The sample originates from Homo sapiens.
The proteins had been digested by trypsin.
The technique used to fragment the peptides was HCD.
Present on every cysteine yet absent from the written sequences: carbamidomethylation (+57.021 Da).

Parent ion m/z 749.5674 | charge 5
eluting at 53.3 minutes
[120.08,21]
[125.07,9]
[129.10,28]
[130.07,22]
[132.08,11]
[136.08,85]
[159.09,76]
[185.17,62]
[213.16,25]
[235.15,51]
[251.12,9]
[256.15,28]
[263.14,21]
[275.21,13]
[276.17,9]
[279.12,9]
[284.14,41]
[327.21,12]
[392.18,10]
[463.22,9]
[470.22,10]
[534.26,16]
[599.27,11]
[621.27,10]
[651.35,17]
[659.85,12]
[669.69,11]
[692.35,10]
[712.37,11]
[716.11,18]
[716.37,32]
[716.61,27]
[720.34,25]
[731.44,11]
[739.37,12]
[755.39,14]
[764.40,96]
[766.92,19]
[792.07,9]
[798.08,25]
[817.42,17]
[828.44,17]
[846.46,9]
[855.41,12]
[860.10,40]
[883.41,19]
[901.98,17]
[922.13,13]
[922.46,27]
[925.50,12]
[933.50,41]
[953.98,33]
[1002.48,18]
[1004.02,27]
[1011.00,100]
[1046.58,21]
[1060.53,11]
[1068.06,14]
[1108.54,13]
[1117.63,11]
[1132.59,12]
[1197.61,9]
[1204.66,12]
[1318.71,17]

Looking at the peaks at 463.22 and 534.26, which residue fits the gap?
It works out to 71.04, which fits alanine (A) (residue mass 71.04).

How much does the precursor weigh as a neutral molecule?
It is 3742.801 Da, since (m/z − 1.00728) × 5 gives that value.

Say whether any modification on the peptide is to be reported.
No modifications to list.

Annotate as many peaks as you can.
y8 at 828.44, y9 +P at 925.50, y12++ +YGR at 651.35, y14++ +PE at 764.40, y16++ +FK at 901.98, y18++ +GF at 1004.02, y18+++ at 669.69, y19++ +Q at 1068.06, y19+++ at 712.37, y21+++ +EQ at 798.08, y22+++ +W at 860.10, y23+++ +W at 922.13, b2 +YV at 263.14, b3 +E at 392.18, b4 +A at 463.22, b5 +A at 534.26, b6 +W at 720.34, b7 +Y at 883.41, y14-H2O++ at 755.39, a2 at 235.15, a6 at 692.35, a7 at 855.41, int PW-CO at 256.15, int FK at 276.17, int PW at 284.14, int PWW at 470.22, int PWWE at 599.27, immonium F at 120.08, immonium Y at 136.08, immonium W at 159.09, y23+++ isotope at 922.46

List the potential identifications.
YVEAAWYPWWEQQGFFKPEYGRPNVSAANPR
Estimated probability: 0.99
Other candidates: n/a

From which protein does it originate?
Valine--tRNA ligase (VARS1, P26640), residues 304 to 334.

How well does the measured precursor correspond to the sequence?
Using the theoretical m/z of 749.5622, one obtains an error of +6.9 ppm.

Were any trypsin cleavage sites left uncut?
None present.

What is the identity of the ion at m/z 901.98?
m/z 901.98 is due to y16++, that is, the last 16 residues (FKPEYGRPNVSAANPR), charge 2+.